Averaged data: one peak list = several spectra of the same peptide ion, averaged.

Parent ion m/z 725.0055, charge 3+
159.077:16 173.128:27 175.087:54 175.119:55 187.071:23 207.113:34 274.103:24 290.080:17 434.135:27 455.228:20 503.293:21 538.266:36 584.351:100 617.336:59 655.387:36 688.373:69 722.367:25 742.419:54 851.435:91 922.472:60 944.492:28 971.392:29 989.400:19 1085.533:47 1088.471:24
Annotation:
mz,ion
175.12,y1 +R
503.29,y4 +SLQ
617.34,y5 +N
688.37,y6 +A
851.44,y7 +Y
922.47,y8 +A
1085.53,y9 +Y
274.10,b3 +SGE
434.14,b4 +C[+57.0215]
989.40,b9
1088.47,b10 +V
971.39,b9-H2O
159.08,int GE-CO
187.07,int GE
290.08,int EC[+57.0215]
455.23,int PPPY
Plausible peptides:
1. SGEC[+57.0215]PPPYTVYAYANSLQR - confident, 99%
Modifications: carbamidomethylation on C4; Chemical formula: C96H141N25O31S; Share of listed intensity explained: 60%

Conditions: Sample organism: Escherichia coli. MS2 fragmentation method: HCD.